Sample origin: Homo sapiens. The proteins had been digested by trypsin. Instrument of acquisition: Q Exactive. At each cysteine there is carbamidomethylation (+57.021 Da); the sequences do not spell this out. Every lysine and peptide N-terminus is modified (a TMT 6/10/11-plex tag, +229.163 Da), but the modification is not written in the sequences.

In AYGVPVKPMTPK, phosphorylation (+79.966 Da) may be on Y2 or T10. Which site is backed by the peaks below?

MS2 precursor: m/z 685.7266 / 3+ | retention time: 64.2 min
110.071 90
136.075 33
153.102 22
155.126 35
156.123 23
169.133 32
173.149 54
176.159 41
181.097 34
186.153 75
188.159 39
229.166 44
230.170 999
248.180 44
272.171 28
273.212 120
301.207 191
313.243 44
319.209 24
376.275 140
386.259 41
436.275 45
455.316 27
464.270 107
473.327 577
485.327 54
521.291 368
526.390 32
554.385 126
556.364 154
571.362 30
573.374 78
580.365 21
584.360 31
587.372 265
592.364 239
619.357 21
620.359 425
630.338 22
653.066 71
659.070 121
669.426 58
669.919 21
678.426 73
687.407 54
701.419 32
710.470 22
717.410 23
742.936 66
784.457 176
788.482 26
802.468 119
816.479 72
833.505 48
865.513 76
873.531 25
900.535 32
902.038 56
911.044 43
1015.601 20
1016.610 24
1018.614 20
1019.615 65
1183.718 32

The modification is assigned to T10: AYGVPVKPMT[+79.9663]PK. Modification at T10 explains b3 at 521.291, b7++ at 587.372 and b4 at 620.359; modification at Y2 does not.

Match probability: 0.99
Assignments: 376.28 y1, 473.33 y2, 301.21 b1, 464.27 b2, 521.29 b3, 620.36 b4, 717.41 b5, 816.48 b6, 587.37 b7++, 701.42 b9++, 455.32 y2-H2O, 556.36 y3-H3PO4, 687.41 y4-H3PO4, 784.46 y5-H3PO4, 571.36 y6-H3PO4++, 669.43 y8-H3PO4++, 742.94 b10-H3PO4++, 273.21 a1, 436.28 a2, 592.36 a4, 788.48 a6, 653.07 p-H3PO4+++, 554.39 int. PVK, 136.08 imm(Y), 230.17 cleaved tag